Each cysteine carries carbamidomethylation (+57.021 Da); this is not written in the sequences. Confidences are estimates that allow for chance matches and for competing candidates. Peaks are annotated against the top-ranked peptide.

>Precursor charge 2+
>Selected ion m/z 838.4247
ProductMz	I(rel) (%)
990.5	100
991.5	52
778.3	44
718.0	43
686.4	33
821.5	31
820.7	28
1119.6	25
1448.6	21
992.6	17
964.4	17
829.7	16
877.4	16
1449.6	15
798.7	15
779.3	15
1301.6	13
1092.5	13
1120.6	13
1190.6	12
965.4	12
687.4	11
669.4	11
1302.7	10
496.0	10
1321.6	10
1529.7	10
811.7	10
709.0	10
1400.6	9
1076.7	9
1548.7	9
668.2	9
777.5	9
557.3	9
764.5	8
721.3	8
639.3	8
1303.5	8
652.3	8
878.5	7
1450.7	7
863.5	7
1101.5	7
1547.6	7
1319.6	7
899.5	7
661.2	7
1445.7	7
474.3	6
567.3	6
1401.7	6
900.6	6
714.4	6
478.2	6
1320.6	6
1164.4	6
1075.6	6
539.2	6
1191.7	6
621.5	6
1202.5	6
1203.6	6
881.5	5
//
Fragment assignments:
474.3 y4
496.0 y8^2+
539.2 b5-18
557.3 b5
621.5 y5
668.2 b6-18
669.4 b6-17
686.4 b6
687.4 b6 13C
764.5 y6
829.7 p-18^2+
990.5 y8
991.5 y8 13C
1101.5 y9-18
1119.6 y9
1120.6 y9 13C
1190.6 y10
1191.7 y10 13C
1202.5 b10
1301.6 b11
1302.7 b11 13C
1319.6 y11
1320.6 y11 13C
1400.6 b12
1401.7 b12 13C
1448.6 y12
1449.6 y12 13C
1529.7 b13
1547.6 y13
ID: KVEEAEPEE(me)FVVEK (more likely than not, 80%) or KVEEAEPE(me)EFVVEK (less likely, 10%)
The fragments leave the site open.
Protein match: Chromobox protein homolog 3 (CBX3, Q13185); Location: 21-34; Taxon: Homo sapiens; Measured neutral mass: 1674.835 Da

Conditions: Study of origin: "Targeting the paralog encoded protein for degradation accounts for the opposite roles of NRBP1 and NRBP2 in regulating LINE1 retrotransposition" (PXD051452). Source organism: Homo sapiens. The sample: strain: MCF-7; material: cells; extract: immunoprecipitate, in-gel trypsin digest. Proteolytic enzyme: trypsin. Expect fragment mass errors of up to 0.5 m/z.